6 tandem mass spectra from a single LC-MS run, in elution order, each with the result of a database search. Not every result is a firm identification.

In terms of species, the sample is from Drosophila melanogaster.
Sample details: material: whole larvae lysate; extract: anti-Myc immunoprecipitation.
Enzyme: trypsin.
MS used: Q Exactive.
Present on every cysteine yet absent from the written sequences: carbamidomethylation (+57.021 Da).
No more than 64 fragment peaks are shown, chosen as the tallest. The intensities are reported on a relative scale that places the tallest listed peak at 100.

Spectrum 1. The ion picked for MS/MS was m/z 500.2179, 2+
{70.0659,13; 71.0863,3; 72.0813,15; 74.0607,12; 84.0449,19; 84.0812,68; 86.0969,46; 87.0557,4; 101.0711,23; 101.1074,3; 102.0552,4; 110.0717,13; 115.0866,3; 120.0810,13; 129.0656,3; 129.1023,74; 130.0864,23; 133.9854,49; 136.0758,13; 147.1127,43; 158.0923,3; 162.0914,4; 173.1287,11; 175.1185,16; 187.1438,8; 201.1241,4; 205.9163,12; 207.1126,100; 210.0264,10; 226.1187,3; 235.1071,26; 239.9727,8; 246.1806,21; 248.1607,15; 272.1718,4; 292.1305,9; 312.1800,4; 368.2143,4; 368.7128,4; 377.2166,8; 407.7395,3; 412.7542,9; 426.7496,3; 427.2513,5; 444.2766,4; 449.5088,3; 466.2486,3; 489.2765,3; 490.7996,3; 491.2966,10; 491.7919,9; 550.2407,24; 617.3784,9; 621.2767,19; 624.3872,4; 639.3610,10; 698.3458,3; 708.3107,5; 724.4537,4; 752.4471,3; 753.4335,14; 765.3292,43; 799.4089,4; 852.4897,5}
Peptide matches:
1) SFGSAGACSR (more likely than not, 75%)
Fragment annotation:
{70.0659,13 unassigned; 71.0863,3 unassigned; 72.0813,15 unassigned; 74.0607,12 unassigned; 84.0449,19 unassigned; 84.0812,68 unassigned; 86.0969,46 unassigned; 87.0557,4 unassigned; 101.0711,23 unassigned; 101.1074,3 unassigned; 102.0552,4 unassigned; 110.0717,13 unassigned; 115.0866,3 unassigned; 120.0810,13 imm F; 129.0656,3 unassigned; 129.1023,74 unassigned; 130.0864,23 unassigned; 133.9854,49 unassigned; 136.0758,13 unassigned; 147.1127,43 unassigned; 158.0923,3 y1-NH3; 162.0914,4 unassigned; 173.1287,11 unassigned; 175.1185,16 y1; 187.1438,8 unassigned; 201.1241,4 unassigned; 205.9163,12 unassigned; 207.1126,100 a2; 210.0264,10 unassigned; 226.1187,3 unassigned; 235.1071,26 b2; 239.9727,8 unassigned; 246.1806,21 unassigned; 248.1607,15 unassigned; 272.1718,4 unassigned; 292.1305,9 b3; 312.1800,4 unassigned; 368.2143,4 unassigned; 368.7128,4 unassigned; 377.2166,8 unassigned; 407.7395,3 unassigned; 412.7542,9 unassigned; 426.7496,3 unassigned; 427.2513,5 unassigned; 444.2766,4 unassigned; 449.5088,3 unassigned; 466.2486,3 unassigned; 489.2765,3 unassigned; 490.7996,3 unassigned; 491.2966,10 unassigned; 491.7919,9 unassigned; 550.2407,24 y5; 617.3784,9 unassigned; 621.2767,19 y6; 624.3872,4 unassigned; 639.3610,10 unassigned; 698.3458,3 unassigned; 708.3107,5 y7; 724.4537,4 unassigned; 752.4471,3 unassigned; 753.4335,14 unassigned; 765.3292,43 y8; 799.4089,4 unassigned; 852.4897,5 unassigned}

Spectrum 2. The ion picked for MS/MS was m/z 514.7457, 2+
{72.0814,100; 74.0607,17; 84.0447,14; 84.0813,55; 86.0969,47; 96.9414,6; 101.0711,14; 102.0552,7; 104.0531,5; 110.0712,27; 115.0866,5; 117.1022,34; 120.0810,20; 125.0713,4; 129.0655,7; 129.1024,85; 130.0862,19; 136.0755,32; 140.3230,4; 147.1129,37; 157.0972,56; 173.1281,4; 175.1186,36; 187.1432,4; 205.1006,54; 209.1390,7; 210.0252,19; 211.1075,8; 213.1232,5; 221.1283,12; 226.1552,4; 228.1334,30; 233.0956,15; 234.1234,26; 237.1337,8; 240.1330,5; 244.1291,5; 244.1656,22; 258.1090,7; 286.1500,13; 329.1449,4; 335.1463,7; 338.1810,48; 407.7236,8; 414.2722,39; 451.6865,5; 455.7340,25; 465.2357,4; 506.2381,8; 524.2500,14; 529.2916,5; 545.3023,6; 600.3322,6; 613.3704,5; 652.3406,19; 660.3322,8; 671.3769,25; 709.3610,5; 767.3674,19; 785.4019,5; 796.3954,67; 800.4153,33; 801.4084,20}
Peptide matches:
1) TMSGSYVQR (more likely than not, 75%)
Fragment annotation:
{72.0814,100 imm V; 74.0607,17 a1; 84.0447,14 imm Q-NH3; 84.0813,55 unassigned; 86.0969,47 unassigned; 96.9414,6 unassigned; 101.0711,14 imm Q; 102.0552,7 unassigned; 104.0531,5 imm M; 110.0712,27 unassigned; 115.0866,5 unassigned; 117.1022,34 unassigned; 120.0810,20 unassigned; 125.0713,4 unassigned; 129.0655,7 unassigned; 129.1024,85 unassigned; 130.0862,19 unassigned; 136.0755,32 imm Y; 140.3230,4 unassigned; 147.1129,37 unassigned; 157.0972,56 unassigned; 173.1281,4 unassigned; 175.1186,36 y1; 187.1432,4 unassigned; 205.1006,54 a2; 209.1390,7 unassigned; 210.0252,19 unassigned; 211.1075,8 unassigned; 213.1232,5 unassigned; 221.1283,12 unassigned; 226.1552,4 unassigned; 228.1334,30 unassigned; 233.0956,15 b2; 234.1234,26 unassigned; 237.1337,8 unassigned; 240.1330,5 unassigned; 244.1291,5 unassigned; 244.1656,22 unassigned; 258.1090,7 unassigned; 286.1500,13 y2-NH3; 329.1449,4 unassigned; 335.1463,7 unassigned; 338.1810,48 unassigned; 407.7236,8 unassigned; 414.2722,39 unassigned; 451.6865,5 unassigned; 455.7340,25 unassigned; 465.2357,4 unassigned; 506.2381,8 unassigned; 524.2500,14 unassigned; 529.2916,5 unassigned; 545.3023,6 unassigned; 600.3322,6 unassigned; 613.3704,5 unassigned; 652.3406,19 y5; 660.3322,8 unassigned; 671.3769,25 unassigned; 709.3610,5 y6; 767.3674,19 unassigned; 785.4019,5 unassigned; 796.3954,67 y7; 800.4153,33 unassigned; 801.4084,20 unassigned}

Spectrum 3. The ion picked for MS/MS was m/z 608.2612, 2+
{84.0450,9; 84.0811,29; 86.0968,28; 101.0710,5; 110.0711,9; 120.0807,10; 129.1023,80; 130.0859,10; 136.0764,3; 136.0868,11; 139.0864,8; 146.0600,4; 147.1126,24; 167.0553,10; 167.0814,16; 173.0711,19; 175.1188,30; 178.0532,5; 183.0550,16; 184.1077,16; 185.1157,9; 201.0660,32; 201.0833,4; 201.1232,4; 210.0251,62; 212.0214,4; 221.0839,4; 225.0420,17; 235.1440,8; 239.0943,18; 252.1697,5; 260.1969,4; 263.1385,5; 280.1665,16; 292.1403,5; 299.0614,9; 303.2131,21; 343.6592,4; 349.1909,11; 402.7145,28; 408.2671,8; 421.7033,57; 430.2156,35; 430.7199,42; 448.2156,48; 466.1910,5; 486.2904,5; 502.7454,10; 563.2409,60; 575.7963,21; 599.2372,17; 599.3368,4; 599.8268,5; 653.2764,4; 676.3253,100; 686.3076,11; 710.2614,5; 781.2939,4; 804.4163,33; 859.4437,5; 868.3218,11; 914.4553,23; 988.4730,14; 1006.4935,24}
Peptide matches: unassigned

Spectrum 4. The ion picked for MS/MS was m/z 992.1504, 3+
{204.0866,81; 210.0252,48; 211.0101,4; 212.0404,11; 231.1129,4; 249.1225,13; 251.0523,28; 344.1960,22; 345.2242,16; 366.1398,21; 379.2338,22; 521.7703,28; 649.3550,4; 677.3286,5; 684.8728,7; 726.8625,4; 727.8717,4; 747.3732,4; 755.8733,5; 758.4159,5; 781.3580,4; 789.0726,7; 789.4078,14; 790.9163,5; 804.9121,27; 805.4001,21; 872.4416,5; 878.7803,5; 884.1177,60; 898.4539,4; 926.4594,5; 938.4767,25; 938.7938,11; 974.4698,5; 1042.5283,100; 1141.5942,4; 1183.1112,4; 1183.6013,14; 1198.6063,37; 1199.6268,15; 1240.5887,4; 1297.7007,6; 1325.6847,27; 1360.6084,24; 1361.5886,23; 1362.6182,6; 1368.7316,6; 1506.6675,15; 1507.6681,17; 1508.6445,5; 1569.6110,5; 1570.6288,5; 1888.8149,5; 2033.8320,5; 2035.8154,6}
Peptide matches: no peptide assigned

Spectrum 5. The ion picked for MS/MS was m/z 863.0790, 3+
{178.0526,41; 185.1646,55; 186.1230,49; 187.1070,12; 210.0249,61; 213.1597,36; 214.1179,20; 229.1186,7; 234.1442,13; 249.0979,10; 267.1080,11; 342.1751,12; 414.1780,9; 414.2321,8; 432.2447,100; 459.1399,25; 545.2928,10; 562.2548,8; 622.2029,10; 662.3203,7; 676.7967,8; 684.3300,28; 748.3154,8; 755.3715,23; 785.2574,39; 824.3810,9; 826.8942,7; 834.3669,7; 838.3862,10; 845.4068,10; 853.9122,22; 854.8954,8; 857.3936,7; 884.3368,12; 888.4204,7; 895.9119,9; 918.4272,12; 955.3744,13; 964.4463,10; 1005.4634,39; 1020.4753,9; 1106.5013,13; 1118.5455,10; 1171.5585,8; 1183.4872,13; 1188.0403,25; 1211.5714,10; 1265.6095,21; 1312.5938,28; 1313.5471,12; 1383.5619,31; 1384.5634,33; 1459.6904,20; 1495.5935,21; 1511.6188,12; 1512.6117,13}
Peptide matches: no reliable match

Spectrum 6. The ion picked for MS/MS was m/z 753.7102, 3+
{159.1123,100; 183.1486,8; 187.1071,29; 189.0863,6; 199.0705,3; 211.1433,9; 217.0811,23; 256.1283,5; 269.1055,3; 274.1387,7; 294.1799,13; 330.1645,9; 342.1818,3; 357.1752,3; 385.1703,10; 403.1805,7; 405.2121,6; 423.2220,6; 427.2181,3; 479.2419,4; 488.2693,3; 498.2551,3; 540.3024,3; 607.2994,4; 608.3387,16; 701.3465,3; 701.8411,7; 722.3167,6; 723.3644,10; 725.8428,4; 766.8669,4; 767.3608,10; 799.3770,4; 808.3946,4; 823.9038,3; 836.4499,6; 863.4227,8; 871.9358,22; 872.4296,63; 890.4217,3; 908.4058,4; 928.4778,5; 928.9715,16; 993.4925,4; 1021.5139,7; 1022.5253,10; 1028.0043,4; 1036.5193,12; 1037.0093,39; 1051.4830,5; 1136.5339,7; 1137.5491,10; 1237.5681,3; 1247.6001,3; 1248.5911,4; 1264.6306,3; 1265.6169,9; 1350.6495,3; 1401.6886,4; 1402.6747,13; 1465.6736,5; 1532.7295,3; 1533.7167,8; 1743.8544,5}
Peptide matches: unknown